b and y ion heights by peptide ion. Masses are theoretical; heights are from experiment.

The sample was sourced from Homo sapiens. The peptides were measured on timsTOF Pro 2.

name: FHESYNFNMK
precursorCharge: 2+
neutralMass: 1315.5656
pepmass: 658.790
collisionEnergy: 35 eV
m/z abundance ion
285.135 1000 b2
925.384 385 b7
903.403 303 y7
816.371 299 y6
414.177 286 b3
1039.427 239 b8
1032.446 209 y8

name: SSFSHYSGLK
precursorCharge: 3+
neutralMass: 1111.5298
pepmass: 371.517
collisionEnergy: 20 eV
m/z abundance ion
791.405 1000 y7
704.373 921 y6
352.690 856 y6 2+
396.206 814 y7 2+
469.740 711 y8 2+
317.218 637 y3
709.294 604 b6
513.256 521 y9 2+
853.348 484 b8
938.473 484 y8
404.250 465 y4
546.231 451 b5
567.314 409 y5

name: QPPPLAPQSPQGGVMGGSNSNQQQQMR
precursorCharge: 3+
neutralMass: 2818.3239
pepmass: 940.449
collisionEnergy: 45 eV
m/z abundance ion
639.286 1000 y11 2+
818.394 988 y6
434.218 529 y3
1255.643 468 b13
562.277 456 y4
604.345 425 b6
306.159 402 y2
690.335 353 y5
932.437 345 y7
733.317 337 y13 2+
1133.512 314 y9
1108.500 299 y21 2+
952.429 295 y18 2+
1220.544 283 y10
1354.711 272 b14
916.489 260 b9
1334.587 257 y12
1485.752 195 b15
1465.627 142 y13
1019.469 138 y8
1198.621 130 b12
1277.565 111 y11

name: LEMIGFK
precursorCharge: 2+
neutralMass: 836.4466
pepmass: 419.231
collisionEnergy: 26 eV
m/z abundance ion
724.370 1000 y6
464.287 962 y4
351.203 914 y3
595.327 771 y5
243.134 510 b2
294.181 462 y2

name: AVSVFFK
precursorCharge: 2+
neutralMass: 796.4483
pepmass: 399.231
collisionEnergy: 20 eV
m/z abundance ion
627.350 1000 y5
441.250 261 y3
726.419 257 y6
540.318 210 y4
294.181 154 y2

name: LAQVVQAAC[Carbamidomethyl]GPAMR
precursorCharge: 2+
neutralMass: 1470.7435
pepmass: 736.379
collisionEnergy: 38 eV
m/z abundance ion
833.376 1000 y8
762.339 805 y7
710.420 586 b7
961.434 548 y9
412.255 506 b4
1159.571 448 y11
691.301 368 y6
639.382 272 b6
998.509 268 b10
1060.503 241 y10
313.187 199 b3
474.249 184 y4